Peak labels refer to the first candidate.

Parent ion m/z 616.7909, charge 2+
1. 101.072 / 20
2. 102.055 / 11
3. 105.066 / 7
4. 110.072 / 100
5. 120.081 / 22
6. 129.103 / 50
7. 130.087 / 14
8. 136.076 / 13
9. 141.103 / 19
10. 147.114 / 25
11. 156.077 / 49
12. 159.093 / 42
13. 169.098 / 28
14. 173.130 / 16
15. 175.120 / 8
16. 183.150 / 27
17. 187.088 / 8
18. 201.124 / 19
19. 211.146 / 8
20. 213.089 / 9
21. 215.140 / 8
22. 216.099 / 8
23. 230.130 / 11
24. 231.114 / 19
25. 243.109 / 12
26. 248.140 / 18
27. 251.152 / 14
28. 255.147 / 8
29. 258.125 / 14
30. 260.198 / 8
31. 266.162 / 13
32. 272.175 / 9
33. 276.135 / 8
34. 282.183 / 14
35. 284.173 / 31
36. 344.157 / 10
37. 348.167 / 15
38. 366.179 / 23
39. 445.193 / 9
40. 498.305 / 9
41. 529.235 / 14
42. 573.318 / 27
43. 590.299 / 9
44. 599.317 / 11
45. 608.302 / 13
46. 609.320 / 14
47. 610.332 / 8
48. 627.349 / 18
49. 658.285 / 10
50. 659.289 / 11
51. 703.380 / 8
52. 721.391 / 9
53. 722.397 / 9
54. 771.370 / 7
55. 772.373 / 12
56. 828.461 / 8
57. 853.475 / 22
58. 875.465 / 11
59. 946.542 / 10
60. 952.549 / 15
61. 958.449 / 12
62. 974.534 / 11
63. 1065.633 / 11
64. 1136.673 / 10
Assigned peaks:
110.072,Imm-H
156.077,y1
159.093,Imm-W
120.081,Imm-F
101.072,a1
248.140,a2
529.235,y5
258.125,b2-18
243.109,y2
102.055,Imm-E
658.285,y6
344.157,y3
445.193,b3-17
276.135,b2
771.370,y7
Match: QFWLEGQTSH (0.99)
Precursor error: +4.1 ppm
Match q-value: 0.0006
Protein match: Large ribosomal subunit protein uL24m (MRPL40, P36534)
Residues: 109-118
Observed mass: 1231.567 Da
Termini: one end was not made by the enzyme
Order not fixed by the main ion series: Q1-F2, G6-Q7

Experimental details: The sample derives from Saccharomyces cerevisiae. The sample: material: mitochondria; genotype: fmp40 deletion; method: Orbitrap Exploris 480, DDA positive mode. The protein sample was treated with trypsin for digestion. Tandem mass spectra were obtained by HCD.